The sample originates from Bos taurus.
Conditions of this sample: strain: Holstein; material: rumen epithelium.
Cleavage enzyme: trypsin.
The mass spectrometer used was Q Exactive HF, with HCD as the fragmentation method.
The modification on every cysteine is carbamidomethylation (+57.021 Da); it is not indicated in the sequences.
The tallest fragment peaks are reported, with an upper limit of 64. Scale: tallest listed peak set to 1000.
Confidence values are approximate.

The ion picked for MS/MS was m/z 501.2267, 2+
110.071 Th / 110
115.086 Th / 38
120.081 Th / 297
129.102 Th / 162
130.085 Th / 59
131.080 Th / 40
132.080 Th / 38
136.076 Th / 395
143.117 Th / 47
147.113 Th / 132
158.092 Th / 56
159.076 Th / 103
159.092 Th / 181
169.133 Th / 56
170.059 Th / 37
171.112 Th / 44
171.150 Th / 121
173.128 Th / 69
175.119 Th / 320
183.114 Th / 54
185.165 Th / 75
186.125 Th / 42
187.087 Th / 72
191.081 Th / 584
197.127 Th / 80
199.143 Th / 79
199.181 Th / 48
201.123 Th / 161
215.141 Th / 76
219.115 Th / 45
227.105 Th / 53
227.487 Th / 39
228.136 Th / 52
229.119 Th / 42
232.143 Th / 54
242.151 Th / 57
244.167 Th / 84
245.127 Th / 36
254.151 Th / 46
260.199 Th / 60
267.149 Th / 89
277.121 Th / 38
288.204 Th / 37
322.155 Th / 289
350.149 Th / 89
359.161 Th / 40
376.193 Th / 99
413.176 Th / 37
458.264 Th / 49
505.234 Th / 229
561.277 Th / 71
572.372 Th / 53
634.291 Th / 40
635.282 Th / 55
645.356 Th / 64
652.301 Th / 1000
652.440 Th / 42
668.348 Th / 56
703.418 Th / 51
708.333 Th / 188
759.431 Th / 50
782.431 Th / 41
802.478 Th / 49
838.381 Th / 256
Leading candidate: YWFENSR
Est. probability: 99%
Modifications: none
Precursor mass error: -1.4 ppm
Explained intensity: 46%
Backbone bonds with an ion: 5 of 6
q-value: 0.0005
From protein: NAD(P)H oxidase (H2O2-forming) (DUOX2, E1BMS3)
Taxon: Bos taurus
Ion assignments: 120.081 -> imm F, 136.076 -> imm Y, 158.092 -> y1-NH3, 159.092 -> imm W, 175.119 -> y1, 322.155 -> a2, 350.149 -> b2, 376.193 -> y3, 505.234 -> y4, 634.291 -> y5-H2O, 635.282 -> y5-NH3, 652.301 -> y5, 838.381 -> y6